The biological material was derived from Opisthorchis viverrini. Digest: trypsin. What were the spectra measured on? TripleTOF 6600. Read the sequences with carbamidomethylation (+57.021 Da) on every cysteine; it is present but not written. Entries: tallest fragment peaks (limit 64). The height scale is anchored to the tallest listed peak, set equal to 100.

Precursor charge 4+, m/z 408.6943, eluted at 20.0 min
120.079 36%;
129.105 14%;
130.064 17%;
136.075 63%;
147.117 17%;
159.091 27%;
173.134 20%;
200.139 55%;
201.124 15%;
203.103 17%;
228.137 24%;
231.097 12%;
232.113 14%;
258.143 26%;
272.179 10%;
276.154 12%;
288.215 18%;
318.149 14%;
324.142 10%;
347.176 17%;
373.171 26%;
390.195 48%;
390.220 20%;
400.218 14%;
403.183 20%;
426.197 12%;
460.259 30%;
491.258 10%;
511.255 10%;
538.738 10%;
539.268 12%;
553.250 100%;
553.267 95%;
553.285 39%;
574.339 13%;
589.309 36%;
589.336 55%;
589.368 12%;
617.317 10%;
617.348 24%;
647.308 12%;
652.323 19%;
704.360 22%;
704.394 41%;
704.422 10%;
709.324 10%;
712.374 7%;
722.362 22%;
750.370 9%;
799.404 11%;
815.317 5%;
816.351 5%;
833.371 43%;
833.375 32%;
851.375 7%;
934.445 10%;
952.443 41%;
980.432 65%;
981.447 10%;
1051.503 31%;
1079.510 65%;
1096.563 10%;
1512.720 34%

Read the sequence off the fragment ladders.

A neutral mass of 1630.748 Da follows from the precursor at m/z 408.6943 with charge 4+.

y ions read from the C-terminal end; the starting point is water plus a proton (19.018):
y1 147.117: +128.099 = K
y2 276.154: +129.037 = E
y3 390.195: +114.041 = N
y4 553.267: +163.072 = Y
y5 652.323: +99.056 = V
y6 799.404: +147.081 = F
The whole peptide (MH+) lies 832.35 above the last y ion, matching an open gap

b series, N-terminal residue first, counted from a proton (1.007):
b2 231.097: +230.090 = a gap that fits E + T, or M + V (order open)
b4 373.171: +142.074 = maybe A + A
b6 647.308: +274.137 = maybe H + H
b7 833.371: +186.063 = W
b8 980.432: +147.061 = F
b9 1079.510: +99.078 = V

The steps fix [230.090][142.074][274.137]WFVYNEK, where a mass stands for residues that they leave open.

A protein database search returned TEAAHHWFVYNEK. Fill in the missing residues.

230.090: TE, 230.090 by calculation
142.074: AA, 142.074 by calculation
274.137: HH, 274.118 by calculation
Its calculated mass is 1630.753 Da, and the precursor gives 1630.748.

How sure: 0.99
Fragment assignments: y8-NH3++ (553.250); y4+ (553.267); b9+ (1079.510); b8+ (980.432); Imm-Y (136.075); y3+ (390.195); b7+ (833.371); a8+ (952.443); Imm-F (120.079); y12-H2O+ (1512.720); a9+ (1051.503); Imm-W (159.091); y2-H2O+ (258.143); b4+ (373.171); y5+ (652.323); y2-NH3++ (130.064); y1+ (147.117); a2+ (203.103); y1-H2O+ (129.105); y5-NH3++ (318.149); y6++ (400.218); b6+ (647.308); b2+ (231.097); y2+ (276.154); y6+ (799.404); b6++ (324.142); b8+ isotope (981.447)